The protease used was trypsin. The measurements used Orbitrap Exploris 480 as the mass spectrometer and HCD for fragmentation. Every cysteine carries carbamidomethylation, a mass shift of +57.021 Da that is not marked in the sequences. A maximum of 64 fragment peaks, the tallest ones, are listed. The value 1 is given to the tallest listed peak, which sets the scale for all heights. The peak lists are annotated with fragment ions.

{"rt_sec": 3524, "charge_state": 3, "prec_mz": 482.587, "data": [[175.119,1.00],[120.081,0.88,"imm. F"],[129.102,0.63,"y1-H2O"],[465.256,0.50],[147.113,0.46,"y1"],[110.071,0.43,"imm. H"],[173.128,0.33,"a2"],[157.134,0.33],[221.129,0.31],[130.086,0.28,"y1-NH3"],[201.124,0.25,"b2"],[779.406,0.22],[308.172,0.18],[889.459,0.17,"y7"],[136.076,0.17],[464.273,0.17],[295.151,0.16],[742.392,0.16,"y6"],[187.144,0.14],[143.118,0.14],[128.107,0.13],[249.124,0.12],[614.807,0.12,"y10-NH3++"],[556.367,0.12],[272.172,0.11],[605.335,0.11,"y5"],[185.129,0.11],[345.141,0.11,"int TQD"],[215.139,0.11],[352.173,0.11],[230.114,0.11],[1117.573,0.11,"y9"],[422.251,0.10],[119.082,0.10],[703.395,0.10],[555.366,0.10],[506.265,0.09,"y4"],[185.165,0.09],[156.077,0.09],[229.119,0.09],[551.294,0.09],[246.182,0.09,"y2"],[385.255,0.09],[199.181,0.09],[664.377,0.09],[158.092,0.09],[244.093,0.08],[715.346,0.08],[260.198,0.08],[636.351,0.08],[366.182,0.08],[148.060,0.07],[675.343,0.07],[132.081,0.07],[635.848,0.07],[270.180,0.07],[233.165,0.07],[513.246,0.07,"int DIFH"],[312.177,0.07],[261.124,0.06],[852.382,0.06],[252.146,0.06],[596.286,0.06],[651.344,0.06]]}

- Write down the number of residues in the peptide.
  Residue count: 12.

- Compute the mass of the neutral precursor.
  It is 1444.739 Da, since (m/z − 1.00728) × 3 gives that value.

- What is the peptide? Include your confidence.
  VTQDIFHVEMVK
Probability: 0.99

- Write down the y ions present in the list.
  y1, y2, y4, y5, y6, y7 and y9.

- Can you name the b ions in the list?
  b2.

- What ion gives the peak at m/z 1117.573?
  The peak at m/z 1117.573 is the ion y9, which here means the last 9 residues (DIFHVEMVK), charge 1+.